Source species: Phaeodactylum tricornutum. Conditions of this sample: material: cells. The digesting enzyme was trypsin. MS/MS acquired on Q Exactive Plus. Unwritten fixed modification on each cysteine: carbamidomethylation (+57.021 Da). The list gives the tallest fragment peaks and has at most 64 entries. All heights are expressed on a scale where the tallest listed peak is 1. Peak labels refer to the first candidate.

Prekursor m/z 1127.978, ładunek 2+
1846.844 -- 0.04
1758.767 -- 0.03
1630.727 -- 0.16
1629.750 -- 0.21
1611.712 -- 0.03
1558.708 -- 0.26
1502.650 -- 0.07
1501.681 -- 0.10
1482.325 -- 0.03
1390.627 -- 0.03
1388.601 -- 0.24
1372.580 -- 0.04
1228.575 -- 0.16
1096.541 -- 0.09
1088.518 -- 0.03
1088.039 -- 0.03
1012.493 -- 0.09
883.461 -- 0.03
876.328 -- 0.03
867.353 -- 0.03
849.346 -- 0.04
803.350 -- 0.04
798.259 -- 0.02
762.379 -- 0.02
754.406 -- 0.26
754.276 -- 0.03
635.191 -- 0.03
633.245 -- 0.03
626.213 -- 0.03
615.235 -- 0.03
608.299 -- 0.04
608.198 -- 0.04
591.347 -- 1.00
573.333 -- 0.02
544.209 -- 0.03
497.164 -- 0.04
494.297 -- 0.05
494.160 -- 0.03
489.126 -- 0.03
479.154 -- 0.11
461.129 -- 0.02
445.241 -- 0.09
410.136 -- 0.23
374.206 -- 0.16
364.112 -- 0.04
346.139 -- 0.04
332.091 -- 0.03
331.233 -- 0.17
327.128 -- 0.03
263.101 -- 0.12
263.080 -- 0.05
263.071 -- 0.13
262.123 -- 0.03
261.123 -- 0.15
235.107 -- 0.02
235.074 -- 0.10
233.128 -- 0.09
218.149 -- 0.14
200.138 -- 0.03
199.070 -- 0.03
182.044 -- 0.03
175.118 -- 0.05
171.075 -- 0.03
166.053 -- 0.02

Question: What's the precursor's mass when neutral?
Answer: 2253.941 Da, which is the difference m/z − 1.00728 multiplied by 2.

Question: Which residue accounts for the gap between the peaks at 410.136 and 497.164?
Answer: It works out to 87.028, which fits serine (S) (residue mass 87.032).

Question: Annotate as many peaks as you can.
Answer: 218.149 (y2), 331.233 (y3), 494.297 (y4), 591.347 (y5), 754.406 (y6), 883.461 (y7), 1012.493 (y8), 1228.575 (y10), 1388.601 (y11), 1501.681 (y12), 1558.708 (y13), 1629.750 (y14), 1758.767 (y15), 263.101 (b2), 410.136 (b3), 497.164 (b4), 626.213 (b5), 754.276 (b7), 867.353 (b8), 200.138 (y2-18), 1611.712 (y14-18), 346.139 (b3-64), 479.154 (b4-18), 608.198 (b5-18), 803.350 (b8-64), 849.346 (b8-18), 235.107 (a2), 233.128 (int YP-28), 235.074 (int M(+15.99)S), 261.123 (int YP), 263.071 (int DM(+15.99)), 374.206 (int PYL), 445.241 (int PYLA)

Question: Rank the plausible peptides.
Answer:
* FDM(+15.99)SEAGLCSEEEYPYLAK, probability 0.99

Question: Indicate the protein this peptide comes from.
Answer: Cysteine protease (PHATRDRAFT_25433, B7FSZ7), residues 211 to 229.

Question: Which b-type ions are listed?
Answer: b2, b3, b4, b5, b7 and b8.

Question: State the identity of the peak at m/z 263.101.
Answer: Assignment for m/z 263.101: b2, i.e. the first 2 residues (FD), charge 1+.

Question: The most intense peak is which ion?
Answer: The peak at m/z 591.347 comes from y5, that is, the last 5 residues (PYLAK), charge 1+.